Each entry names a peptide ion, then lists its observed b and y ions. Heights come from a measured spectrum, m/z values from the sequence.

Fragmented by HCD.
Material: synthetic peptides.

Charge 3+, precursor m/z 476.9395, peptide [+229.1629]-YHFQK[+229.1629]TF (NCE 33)
(166.086,6.0) (y1),
(265.650,28.0) (b2 2+),
(267.134,10.0) (y2),
(339.184,12.0) (b3 2+),
(376.729,1.0) (y4 2+),
(393.234,34.0) (b1),
(403.213,32.0) (b4 2+),
(450.263,3.0) (y5 2+),
(518.792,3.0) (y6 2+),
(530.292,100.0) (b2),
(581.842,13.0) (b5 2+),
(624.392,46.0) (y3),
(632.366,1.0) (b6 2+),
(677.361,21.0) (b3),
(752.450,23.0) (y4),
(805.419,2.0) (b4),
(899.519,6.0) (y5)

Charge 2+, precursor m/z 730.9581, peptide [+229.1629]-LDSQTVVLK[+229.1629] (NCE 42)
(343.254,46.0) (b1),
(344.252,6.0) (y4 2+),
(376.276,100.0) (y1),
(458.281,85.0) (b2),
(489.360,57.0) (y2),
(545.313,19.0) (b3),
(588.428,34.0) (y3),
(673.372,39.0) (b4),
(687.497,13.0) (y4),
(774.419,51.0) (b5),
(788.544,9.0) (y5),
(873.488,40.0) (b6),
(972.556,26.0) (b7),
(1003.635,9.0) (y7),
(1085.640,8.0) (b8),
(1118.662,6.0) (y8)

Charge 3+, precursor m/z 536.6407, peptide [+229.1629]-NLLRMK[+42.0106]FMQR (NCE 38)
(175.119,100.0) (y1),
(303.178,14.0) (y2),
(344.213,30.0) (b1),
(363.745,25.0) (b4 2+),
(376.200,7.0) (y5 2+),
(434.218,32.0) (y3),
(457.297,62.0) (b2),
(514.318,62.0) (b6 2+),
(570.381,23.0) (b3),
(576.312,9.0) (y8 2+),
(581.286,65.0) (y4),
(587.852,79.0) (b7 2+),
(632.854,19.0) (y9 2+),
(653.372,66.0) (b8 2+),
(717.402,46.0) (b9 2+),
(751.392,39.0) (y5),
(857.523,35.0) (b5),
(882.432,29.0) (y6)

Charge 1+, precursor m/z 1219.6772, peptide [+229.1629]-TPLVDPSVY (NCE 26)
(331.218,10.0) (b1),
(465.234,4.0) (y4),
(541.355,8.0) (b3),
(580.261,1.0) (y5),
(640.423,18.0) (b4),
(755.450,100.0) (b5),
(852.503,1.0) (b6),
(889.467,14.0) (y8),
(939.535,4.0) (b7),
(1038.603,22.0) (b8)

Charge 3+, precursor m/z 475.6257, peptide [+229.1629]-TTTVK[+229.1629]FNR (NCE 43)
(175.119,100.0) (y1),
(289.162,8.0) (y2),
(331.218,16.0) (b1),
(397.248,4.0) (y4 2+),
(432.266,17.0) (b2),
(436.230,10.0) (y3),
(446.782,3.0) (y5 2+),
(495.323,49.0) (b5 2+),
(497.306,7.0) (y6 2+),
(533.313,32.0) (b3),
(547.830,13.0) (y7 2+),
(568.858,9.0) (b6 2+),
(632.382,16.0) (b4),
(793.488,3.0) (y4),
(892.557,2.0) (y5),
(993.604,3.0) (y6)

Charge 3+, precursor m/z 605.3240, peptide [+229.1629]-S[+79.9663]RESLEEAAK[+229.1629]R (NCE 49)
(175.119,100.0) (y1),
(302.211,4.0) (y3 2+),
(337.729,31.0) (y4 2+),
(397.169,1.0) (b1),
(402.250,14.0) (y5 2+),
(466.772,3.0) (y6 2+),
(523.314,3.0) (y7 2+),
(566.830,6.0) (y8 2+),
(603.414,3.0) (y3),
(631.351,6.0) (y9 2+),
(674.451,5.0) (y4),
(803.494,5.0) (y5),
(932.536,4.0) (y6),
(1132.652,2.0) (y8),
(1261.695,2.0) (y9)

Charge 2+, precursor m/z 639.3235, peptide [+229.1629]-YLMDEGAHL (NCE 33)
(269.161,100.0) (y2),
(340.198,7.0) (y3),
(393.234,13.0) (b1),
(397.219,13.0) (y4),
(506.318,13.0) (b2),
(526.262,17.0) (y5),
(573.776,50.0) (b8 2+),
(637.358,12.0) (b3),
(641.289,2.0) (y6),
(752.385,47.0) (b4),
(772.329,2.0) (y7),
(881.428,14.0) (b5),
(885.413,2.0) (y8),
(938.449,42.0) (b6),
(1009.486,99.0) (b7)

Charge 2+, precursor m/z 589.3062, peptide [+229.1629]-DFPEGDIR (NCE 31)
(175.119,3.1) (y1),
(288.203,39.4) (y2),
(345.197,3.9) (b1),
(460.251,1.6) (y4),
(492.266,4.3) (b2),
(589.294,100.0) (y5),
(686.347,1.6) (y6),
(718.361,2.4) (b4),
(775.382,0.4) (b5),
(833.415,3.1) (y7),
(890.409,32.7) (b6),
(1003.493,1.2) (b7)

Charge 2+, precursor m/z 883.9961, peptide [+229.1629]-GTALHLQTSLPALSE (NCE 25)
(148.060,1.0) (y1),
(235.092,3.0) (y2),
(348.177,5.0) (y3),
(419.214,1.0) (y4),
(459.276,2.0) (b3),
(475.785,11.0) (b7 2+),
(516.266,100.0) (y5),
(526.309,15.0) (b8 2+),
(569.825,26.0) (b9 2+),
(572.361,7.0) (b4),
(626.367,46.0) (b10 2+),
(629.350,8.0) (y6),
(674.893,10.0) (b11 2+),
(709.419,12.0) (b5),
(710.411,66.0) (b12 2+),
(716.383,1.0) (y7),
(766.954,39.0) (b13 2+),
(810.470,16.0) (b14 2+),
(817.430,2.0) (y8),
(822.503,12.0) (b6),
(945.489,2.0) (y9),
(950.562,12.0) (b7),
(1051.610,7.0) (b8),
(1138.642,10.0) (b9),
(1195.632,1.0) (y11),
(1251.726,48.0) (b10),
(1419.816,1.0) (b12)

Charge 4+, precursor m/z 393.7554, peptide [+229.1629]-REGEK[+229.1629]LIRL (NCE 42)
(132.102,9.0) (y1),
(193.639,33.0) (b1 2+),
(258.161,9.0) (b2 2+),
(286.671,11.0) (b3 2+),
(288.203,68.0) (y2),
(351.193,37.0) (b4 2+),
(353.550,38.0) (b5 3+),
(391.245,28.0) (b6 3+),
(401.287,100.0) (y3),
(436.318,17.0) (y5 2+),
(514.371,45.0) (y4),
(529.350,5.0) (y7 2+),
(529.822,17.0) (b5 2+),
(586.364,9.0) (b6 2+),
(593.871,10.0) (y8 2+),
(701.378,25.0) (b4)

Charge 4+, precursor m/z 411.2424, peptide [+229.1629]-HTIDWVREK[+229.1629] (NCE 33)
(184.118,12.0) (b1 2+),
(221.145,1.0) (y3 3+),
(234.642,8.0) (b2 2+),
(331.213,2.0) (y3 2+),
(348.698,4.0) (b4 2+),
(367.229,33.0) (b1),
(376.276,7.0) (y1),
(380.748,12.0) (y4 2+),
(422.898,3.0) (b8 3+),
(468.277,20.0) (b2),
(473.787,49.0) (y5 2+),
(505.318,6.0) (y2),
(531.301,100.0) (y6 2+),
(587.843,20.0) (y7 2+),
(638.367,5.0) (y8 2+),
(696.388,2.0) (b4)

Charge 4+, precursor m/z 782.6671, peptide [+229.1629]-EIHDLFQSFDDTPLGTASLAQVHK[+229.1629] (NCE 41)
(257.171,5.0) (y2 2+),
(305.182,21.0) (b3 2+),
(306.705,2.0) (y3 2+),
(359.213,12.0) (b1),
(362.695,100.0) (b4 2+),
(376.276,31.0) (y1),
(406.253,3.0) (y5 2+),
(419.237,32.0) (b5 2+),
(462.795,1.0) (y6 2+),
(472.297,18.0) (b2),
(492.771,9.0) (b6 2+),
(506.311,2.0) (y7 2+),
(513.335,43.0) (y2),
(556.801,8.0) (b7 2+),
(600.317,2.0) (b8 2+),
(609.356,8.0) (b3),
(612.403,16.0) (y3),
(620.864,5.0) (y10 2+),
(677.406,2.0) (y11 2+),
(724.383,38.0) (b4),
(725.933,5.0) (y12 2+),
(731.364,3.0) (b10 2+),
(740.462,9.0) (y4),
(776.456,2.0) (y13 2+),
(788.878,4.0) (b11 2+),
(811.499,16.0) (y5),
(837.467,16.0) (b5),
(924.583,5.0) (y6),
(984.535,9.0) (b6),
(1011.615,8.0) (y7),
(1082.652,5.0) (y8),
(1112.594,3.0) (b7),
(1183.700,2.0) (y9),
(1199.626,1.0) (b8),
(1240.721,6.0) (y10),
(1353.805,2.0) (y11),
(1450.858,2.0) (y12)

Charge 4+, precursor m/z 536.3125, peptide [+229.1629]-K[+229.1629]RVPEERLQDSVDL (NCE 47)
(132.102,100.0) (y1),
(247.129,39.0) (y2),
(248.515,7.0) (b2 3+),
(294.218,10.0) (b1 2+),
(356.903,10.0) (b5 3+),
(372.268,28.0) (b2 2+),
(399.917,6.0) (b6 3+),
(421.802,6.0) (b3 2+),
(451.950,19.0) (b7 3+),
(489.645,14.0) (b8 3+),
(532.331,28.0) (b9 3+),
(534.850,23.0) (b5 2+),
(570.674,87.0) (b10 3+),
(587.428,5.0) (b1),
(599.371,28.0) (b6 2+),
(599.684,7.0) (b11 3+),
(671.049,3.0) (b13 3+),
(733.964,10.0) (b8 2+),
(855.507,4.0) (b10 2+)

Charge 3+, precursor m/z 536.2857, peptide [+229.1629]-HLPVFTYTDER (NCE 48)
(175.119,25.0) (y1),
(184.118,3.0) (b1 2+),
(240.660,4.0) (b2 2+),
(289.187,6.0) (b3 2+),
(304.162,54.0) (y2),
(367.229,100.0) (b1),
(419.188,3.0) (y3),
(480.313,71.0) (b2),
(520.236,4.0) (y4),
(577.366,2.0) (b3),
(676.434,3.0) (b4),
(683.299,3.0) (y5),
(784.347,3.0) (y6),
(931.416,2.0) (y7)